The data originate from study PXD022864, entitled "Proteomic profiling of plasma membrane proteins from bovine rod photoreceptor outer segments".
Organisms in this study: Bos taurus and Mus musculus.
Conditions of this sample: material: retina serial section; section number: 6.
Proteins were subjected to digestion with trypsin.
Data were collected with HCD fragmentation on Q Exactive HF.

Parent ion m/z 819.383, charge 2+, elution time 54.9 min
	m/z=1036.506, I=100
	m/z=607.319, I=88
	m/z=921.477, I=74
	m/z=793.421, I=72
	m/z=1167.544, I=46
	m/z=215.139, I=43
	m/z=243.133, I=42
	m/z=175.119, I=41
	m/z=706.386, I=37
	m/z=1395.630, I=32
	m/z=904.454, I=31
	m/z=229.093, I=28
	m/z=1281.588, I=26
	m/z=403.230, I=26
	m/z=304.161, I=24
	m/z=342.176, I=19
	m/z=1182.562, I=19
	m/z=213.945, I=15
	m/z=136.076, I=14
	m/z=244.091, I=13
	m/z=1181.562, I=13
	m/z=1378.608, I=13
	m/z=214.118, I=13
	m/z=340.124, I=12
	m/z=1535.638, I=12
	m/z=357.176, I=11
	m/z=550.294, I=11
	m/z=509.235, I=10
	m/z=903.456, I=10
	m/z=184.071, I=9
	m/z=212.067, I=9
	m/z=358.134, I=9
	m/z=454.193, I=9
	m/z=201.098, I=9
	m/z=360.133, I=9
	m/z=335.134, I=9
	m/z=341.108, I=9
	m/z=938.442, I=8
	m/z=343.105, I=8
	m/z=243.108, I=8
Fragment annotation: y1 at 175.119, y2 at 304.161, y3 at 403.230, y4 at 550.294, y5 at 607.319, y6 at 706.386, y7 at 793.421, y8 at 921.477, y9 at 1036.506, y10 at 1167.544, y11 at 1281.588, y12 at 1395.630, b2 at 243.133, b3 at 357.176, y8-NH3 at 904.454, y12-NH3 at 1378.608, b4-NH3 at 454.193, a2 at 215.139, internal NN-CO at 201.098, internal NN at 229.093, internal EN at 244.091, internal ENN-H2O at 340.124, internal ENN at 358.134, internal NNM at 360.133
Candidate sequences:
1. IENNMDQSVGFVER [almost certain, 99%]
Mods: none; Monoisotopic mass: 1636.7515 Da; Explained intensity: 81%; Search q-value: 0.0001; Stretches of unproven order: I1-E2